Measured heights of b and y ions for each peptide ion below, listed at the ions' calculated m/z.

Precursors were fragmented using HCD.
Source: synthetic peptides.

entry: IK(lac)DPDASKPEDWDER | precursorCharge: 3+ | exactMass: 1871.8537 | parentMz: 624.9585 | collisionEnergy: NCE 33
# m/z|Abundance|Annotation
175.119|301|y1
304.162|684|y2
314.207|248|b2
419.188|58|y3
429.234|223|b3
473.699|124|y7++
537.746|49|y8++
605.268|143|y4
616.781|113|y10++
674.294|77|y11++
720.295|119|y5
722.821|519|y12++
780.334|93|y13++
849.337|90|y6
880.392|50|y14++
946.390|1000|y7
1074.485|68|y8
1161.517|73|y9

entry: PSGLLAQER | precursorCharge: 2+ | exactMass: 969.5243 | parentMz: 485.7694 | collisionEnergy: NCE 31
# m/z|Abundance|Annotation
175.119|202|y1
185.092|340|b2
242.114|276|b3
304.162|37|y2
308.674|7|y5++
355.198|203|b4
432.220|92|y3
468.282|107|b5
503.257|443|y4
539.319|20|b6
616.341|536|y5
667.377|9|b7
729.425|120|y6
786.447|626|y7
796.420|7|b8
873.479|1000|y8

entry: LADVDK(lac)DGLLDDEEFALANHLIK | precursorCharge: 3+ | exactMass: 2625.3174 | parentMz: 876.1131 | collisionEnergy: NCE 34
# m/z|Abundance|Annotation
147.113|1000|y1
185.128|315|b2
187.144|150|y3++
260.197|184|y2
300.155|696|b3
624.383|195|y5
695.420|366|y6
714.367|181|b6
808.504|417|y7
814.420|126|y14++
879.541|403|y8
999.499|216|b9
1026.609|204|y9
1155.652|126|y10
1514.749|343|y13
1627.833|184|y14

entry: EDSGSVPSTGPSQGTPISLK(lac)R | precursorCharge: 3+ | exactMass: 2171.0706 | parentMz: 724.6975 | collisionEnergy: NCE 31
# m/z|Abundance|Annotation
175.119|342|y1
245.077|182|b2
332.109|44|b3
375.235|90|y2
389.130|38|b4
393.248|291|y6++
443.771|50|y7++
476.162|116|b5
488.319|29|y3
575.231|142|b6
575.351|527|y4
579.828|9|y10++
628.354|122|y11++
656.865|27|y12++
688.435|63|y5
707.388|336|y13++
750.904|23|y14++
759.316|28|b8
785.488|1000|y6
799.431|499|y15++
848.965|45|y16++
860.363|131|b9
886.536|167|y7
917.385|7|b10
943.557|232|y8
1014.437|15|b11
1071.616|65|y9
1158.648|37|y10
1255.700|45|y11
1312.722|70|y12
1413.770|3|y13
1500.802|37|y14

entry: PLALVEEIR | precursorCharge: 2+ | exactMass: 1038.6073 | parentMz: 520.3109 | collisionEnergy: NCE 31
# m/z|Abundance|Annotation
175.119|141|y1
211.144|533|b2
282.181|469|b3
288.203|212|y2
323.182|7|y5++
379.724|3|y6++
395.265|94|b4
417.246|90|y3
494.334|14|b5
546.288|209|y4
645.357|312|y5
752.419|12|b7
758.441|317|y6
829.478|1000|y7
865.503|3|b8
942.562|323|y8

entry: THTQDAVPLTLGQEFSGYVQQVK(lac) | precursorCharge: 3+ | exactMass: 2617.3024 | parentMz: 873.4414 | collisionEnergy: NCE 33
# m/z|Abundance|Annotation
110.071|198|y1++
239.114|159|b2
292.127|60|b5++
468.220|59|b4
532.772|44|b10++
583.247|60|b5
654.284|269|b6
753.353|1000|b7
963.489|88|b9
1064.537|94|b10
1256.616|175|y10
1362.701|95|b13
1441.696|181|y12
1554.780|58|y13

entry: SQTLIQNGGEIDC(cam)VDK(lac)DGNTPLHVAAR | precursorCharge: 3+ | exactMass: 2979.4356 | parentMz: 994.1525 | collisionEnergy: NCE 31
# m/z|Abundance|Annotation
175.119|505|y1
216.098|1000|b2
246.156|139|y2
277.164|67|y5++
317.146|898|b3
317.193|479|y3
416.262|307|y4
430.230|617|b4
432.756|78|y8++
518.288|94|y10++
543.314|247|b5
553.320|319|y5
671.372|66|b6
675.860|133|y12++
763.457|580|y7
782.908|22|y14++
862.923|75|y15++
864.505|99|y8
973.444|85|b17++
976.978|48|y17++
978.548|12|y9
1035.569|396|y10
1098.521|61|y20++
1150.596|102|y11
1276.114|7|y23++
1350.712|251|y12
1447.209|34|y26++
1465.739|109|y13

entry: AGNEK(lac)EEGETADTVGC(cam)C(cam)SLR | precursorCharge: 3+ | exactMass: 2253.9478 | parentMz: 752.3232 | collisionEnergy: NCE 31
# m/z|Abundance|Annotation
129.066|70|b2
175.119|1000|y1
243.109|199|b3
288.203|240|y2
351.159|27|b6++
372.151|295|b4
375.235|168|y3
426.197|22|y7++
508.712|46|b9++
559.236|100|b10++
572.267|166|b5
701.310|342|b6
702.792|100|b13++
713.308|29|y13++
777.830|48|y14++
830.353|278|b7
842.351|74|y15++
887.374|117|b8
1016.417|254|b9
1067.461|75|y9
1117.464|87|b10
1188.501|41|b11
1239.546|39|y11
1303.528|18|b12

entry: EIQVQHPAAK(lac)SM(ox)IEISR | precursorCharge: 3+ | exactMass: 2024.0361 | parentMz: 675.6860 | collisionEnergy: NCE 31
# m/z|Abundance|Annotation
175.119|432|y1
243.134|421|b2
371.193|155|b3
375.235|469|y3
426.218|116|y7++
470.261|18|b4
504.278|360|y4
526.276|175|y8++
561.795|172|y9++
617.362|568|y5
645.840|505|y11++
704.848|22|b12++
714.369|186|y12++
827.933|523|y14++
832.431|208|b7
851.429|1000|y7
891.962|161|y15++
948.504|32|y16++
974.505|134|b9
1051.545|19|y8
1122.582|187|y9
1290.672|297|y11
1427.731|127|y12
1555.790|46|y13

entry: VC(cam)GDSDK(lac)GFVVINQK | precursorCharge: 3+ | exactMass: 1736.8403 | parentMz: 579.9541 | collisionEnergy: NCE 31
# m/z|Abundance|Annotation
138.089|10|y2++
147.113|498|y1
275.171|503|y2
301.187|69|y5++
317.128|333|b3
389.214|826|y3
446.179|70|b8++
502.298|982|y4
552.824|28|y9++
601.367|1000|y5
700.435|677|y6
711.367|17|y12++
847.504|231|y7
891.351|126|b8
904.525|297|y8

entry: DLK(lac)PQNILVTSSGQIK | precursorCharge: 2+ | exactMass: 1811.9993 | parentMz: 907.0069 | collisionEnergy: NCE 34
# m/z|Abundance|Annotation
147.113|72|y1
229.118|117|b2
260.197|50|y2
388.255|20|y3
410.232|17|y8++
429.234|542|b3
445.277|61|y4
532.309|93|y5
619.341|187|y6
684.872|19|b12++
692.893|134|y13++
720.389|476|y7
792.951|63|y14++
819.457|338|y8
881.473|15|b7
932.541|515|y9
1045.625|145|y10
1159.668|285|y11
1287.727|39|y12
1368.737|36|b12
1384.779|1000|y13